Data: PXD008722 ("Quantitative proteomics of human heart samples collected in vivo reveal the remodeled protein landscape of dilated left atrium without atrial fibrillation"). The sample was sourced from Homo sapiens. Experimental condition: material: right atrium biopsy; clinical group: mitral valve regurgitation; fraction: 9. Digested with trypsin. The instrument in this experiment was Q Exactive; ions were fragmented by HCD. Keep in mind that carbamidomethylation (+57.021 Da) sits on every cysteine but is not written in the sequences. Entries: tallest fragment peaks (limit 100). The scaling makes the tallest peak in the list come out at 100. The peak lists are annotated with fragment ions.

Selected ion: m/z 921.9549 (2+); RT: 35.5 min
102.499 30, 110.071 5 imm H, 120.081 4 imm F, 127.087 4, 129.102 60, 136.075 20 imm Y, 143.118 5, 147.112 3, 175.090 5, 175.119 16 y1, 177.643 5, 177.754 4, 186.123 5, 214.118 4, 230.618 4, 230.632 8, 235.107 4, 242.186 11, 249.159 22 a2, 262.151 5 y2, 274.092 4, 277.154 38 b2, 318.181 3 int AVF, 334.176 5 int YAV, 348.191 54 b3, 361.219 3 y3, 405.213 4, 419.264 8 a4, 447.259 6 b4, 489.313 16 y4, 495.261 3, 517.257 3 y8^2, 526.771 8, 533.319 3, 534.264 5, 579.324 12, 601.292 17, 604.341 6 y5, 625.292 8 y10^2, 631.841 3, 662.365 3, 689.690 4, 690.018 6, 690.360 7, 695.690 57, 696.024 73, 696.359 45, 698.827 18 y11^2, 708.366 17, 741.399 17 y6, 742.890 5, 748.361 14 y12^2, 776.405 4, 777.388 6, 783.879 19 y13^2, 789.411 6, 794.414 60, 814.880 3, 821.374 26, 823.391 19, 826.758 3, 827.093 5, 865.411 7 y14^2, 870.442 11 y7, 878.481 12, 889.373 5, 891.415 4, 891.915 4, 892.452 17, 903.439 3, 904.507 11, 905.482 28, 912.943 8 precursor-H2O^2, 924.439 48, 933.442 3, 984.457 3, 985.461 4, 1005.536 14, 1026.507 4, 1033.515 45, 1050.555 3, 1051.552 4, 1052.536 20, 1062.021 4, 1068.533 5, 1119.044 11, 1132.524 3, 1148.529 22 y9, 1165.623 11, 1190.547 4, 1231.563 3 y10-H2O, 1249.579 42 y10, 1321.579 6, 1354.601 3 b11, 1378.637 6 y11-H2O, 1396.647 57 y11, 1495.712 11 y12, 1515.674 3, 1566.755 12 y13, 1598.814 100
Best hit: LYAVFTDYEHDKVSR 99%
Molecular formula: C84H123N21O26; Calculated mass: 1841.8948 Da; Matched intensity: 34%; Backbone bonds with an ion: 14 of 14; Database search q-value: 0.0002; Protein: Polyribonucleotide nucleotidyltransferase 1, mitochondrial (PNPT1, Q8TCS8); Residues: 295-309; Species: Homo sapiens; Measured neutral mass: 1841.895 Da; Order not shown by the fragments: none